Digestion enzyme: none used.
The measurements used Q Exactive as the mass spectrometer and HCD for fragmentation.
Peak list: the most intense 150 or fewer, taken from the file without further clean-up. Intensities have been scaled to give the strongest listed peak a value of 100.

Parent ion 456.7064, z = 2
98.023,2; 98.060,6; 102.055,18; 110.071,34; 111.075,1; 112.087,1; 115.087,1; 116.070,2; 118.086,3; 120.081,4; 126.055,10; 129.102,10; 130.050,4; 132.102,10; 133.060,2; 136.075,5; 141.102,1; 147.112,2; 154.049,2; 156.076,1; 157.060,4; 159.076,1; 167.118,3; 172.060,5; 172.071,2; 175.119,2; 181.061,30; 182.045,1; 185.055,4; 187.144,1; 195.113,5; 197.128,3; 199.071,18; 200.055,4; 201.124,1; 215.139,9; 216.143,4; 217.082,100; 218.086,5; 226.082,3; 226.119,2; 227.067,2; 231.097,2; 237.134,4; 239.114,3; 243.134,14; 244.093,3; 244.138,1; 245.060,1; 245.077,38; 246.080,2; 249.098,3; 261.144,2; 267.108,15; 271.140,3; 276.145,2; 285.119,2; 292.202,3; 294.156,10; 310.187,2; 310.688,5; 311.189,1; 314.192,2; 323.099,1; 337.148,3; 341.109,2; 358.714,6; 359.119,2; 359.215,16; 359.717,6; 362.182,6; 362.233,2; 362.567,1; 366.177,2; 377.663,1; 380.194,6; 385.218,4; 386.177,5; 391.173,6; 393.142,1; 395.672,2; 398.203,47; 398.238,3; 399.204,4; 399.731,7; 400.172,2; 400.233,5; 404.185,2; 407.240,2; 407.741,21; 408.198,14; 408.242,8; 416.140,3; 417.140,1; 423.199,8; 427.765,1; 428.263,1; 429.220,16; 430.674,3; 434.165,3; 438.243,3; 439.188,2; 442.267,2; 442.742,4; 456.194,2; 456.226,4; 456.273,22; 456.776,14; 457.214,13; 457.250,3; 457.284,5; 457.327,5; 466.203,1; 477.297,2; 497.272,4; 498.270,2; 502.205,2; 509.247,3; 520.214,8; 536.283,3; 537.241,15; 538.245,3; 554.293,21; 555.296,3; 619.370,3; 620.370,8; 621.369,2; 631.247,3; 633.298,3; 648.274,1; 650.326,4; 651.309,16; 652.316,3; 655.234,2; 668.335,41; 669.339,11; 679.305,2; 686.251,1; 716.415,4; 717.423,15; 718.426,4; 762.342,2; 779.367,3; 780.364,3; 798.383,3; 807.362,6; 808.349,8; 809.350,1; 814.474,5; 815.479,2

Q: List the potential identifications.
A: DENGVHEL (99%)

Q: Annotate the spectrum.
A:
immonium E: 102.055
immonium H: 110.071
immonium H isotope: 111.075
y1: 132.102
NG internal: 172.071
a2: 217.082
a2 isotope: 218.086
EN-H2O internal: 226.082
b2-H2O: 227.067
VH internal: 237.134
HE-CO internal: 239.114
y2-H2O: 243.134
EN internal: 244.093
y2-H2O isotope: 244.138
b2: 245.077
b2 isotope: 246.080
HE-H2O internal: 249.098
y2: 261.144
HE internal: 267.108
NGV internal: 271.140
GVH internal: 294.156
b3-H2O: 341.109
b3: 359.119
VHE internal: 366.177
y3-H2O: 380.194
y3: 398.203
y3 isotope: 399.204
NGVH internal: 408.198
b4: 416.140
b4 isotope: 417.140
GVHE internal: 423.199
y4: 497.272
y5-H2O: 536.283
y5: 554.293
y5 isotope: 555.296
y6-H2O: 650.326
y6-NH3: 651.309
y6-NH3 isotope: 652.316
y6: 668.335
y6 isotope: 669.339
y7-H2O: 779.367

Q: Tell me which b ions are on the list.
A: b2, b3 and b4.

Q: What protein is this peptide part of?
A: UDP-N-acetylhexosamine pyrophosphorylase (UAP1, Q16222), residues 510 to 517.

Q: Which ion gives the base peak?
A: At m/z 217.082 the ion is a2, which denotes the first 2 residues (DE), charge 1+, minus CO.